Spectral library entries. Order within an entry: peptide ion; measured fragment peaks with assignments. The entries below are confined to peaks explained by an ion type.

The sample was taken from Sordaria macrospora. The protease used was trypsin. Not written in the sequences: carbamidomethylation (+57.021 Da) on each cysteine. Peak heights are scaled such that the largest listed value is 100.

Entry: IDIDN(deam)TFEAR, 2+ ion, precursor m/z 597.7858
86.0968	100	immonium L/I
120.0806	4	immonium F
175.1190	6	y1
201.1235	28	a2
229.1179	36	b2
246.1557	13	y2
342.2034	1	b3
344.1454	3	int DID
375.2022	3	y3
457.2307	1	b4
522.2662	11	y4
623.3137	40	y5
720.3336	2	y6-H2O
721.3090	4	y6-NH3
738.3416	54	y6
835.3583	4	y7-H2O
836.3442	1	y7-NH3
853.3674	57	y7
948.4455	1	y8-H2O
966.4482	27	y8
1081.4783	20	y9
Reliability: 0.99